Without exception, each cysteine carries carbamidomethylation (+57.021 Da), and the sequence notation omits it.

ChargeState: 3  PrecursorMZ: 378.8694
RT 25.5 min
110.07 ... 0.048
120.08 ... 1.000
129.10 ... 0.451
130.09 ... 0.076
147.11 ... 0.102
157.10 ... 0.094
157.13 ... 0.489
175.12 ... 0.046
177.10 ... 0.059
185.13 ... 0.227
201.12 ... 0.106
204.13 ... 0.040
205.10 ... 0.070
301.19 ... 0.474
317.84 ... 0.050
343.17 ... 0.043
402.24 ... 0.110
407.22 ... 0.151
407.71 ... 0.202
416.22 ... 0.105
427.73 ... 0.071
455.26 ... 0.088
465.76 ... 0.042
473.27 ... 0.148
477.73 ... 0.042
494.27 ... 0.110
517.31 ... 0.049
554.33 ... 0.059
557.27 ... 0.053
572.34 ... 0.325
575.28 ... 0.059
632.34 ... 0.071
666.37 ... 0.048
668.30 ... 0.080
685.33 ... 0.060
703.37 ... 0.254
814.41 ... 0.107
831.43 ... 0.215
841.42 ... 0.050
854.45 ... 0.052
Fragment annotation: 120.08 immonium F, 129.10 y1-H2O+, 703.37 y6+, 831.43 y7+, 407.71 y7-NH3++, 407.22 y7-H2O++, 494.27 y9++, 814.41 y7-NH3+, 416.22 y7++, 147.11 y1+, 157.10 internal-GV, 130.09 y1-NH3+, 632.34 y5+, 205.10 b2+, 177.10 a2+, 517.31 y4+, 465.76 y8++
Suggested sequence: FGVQADRVDK
Certainty: high, 99%
Elemental formula: C49H79N15O16
Theoretical neutral mass: 1133.5829 Da
Mass error: +3.0 ppm
Backbone bonds with an ion: 7 of 9
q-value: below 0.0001
Species: Cricetulus griseus
Order not shown by the fragments: R7-D9
Apparently also in the isolation window: ALVATPGK/2 at m/z 378.74, with 185.13 b2+, 204.13 y2+, 301.19 y3+, 402.24 y4+, 473.27 y5+, 572.34 y6+

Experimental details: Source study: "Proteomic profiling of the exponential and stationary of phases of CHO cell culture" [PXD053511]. The sample originates from Cricetulus griseus. Conditions of this sample: strain: CHO-K1GS (non-antibody producing); material: cell pellet; medium: CD FortiCHO with 4 mM L-glutamine; treatment: cycloheximide before harvest; dose: 100 µg/ml for 5 min; time: 96 h (exponential phase). Peptides were generated by digestion with trypsin. The instrument in this experiment was Orbitrap Eclipse; ions were fragmented by HCD.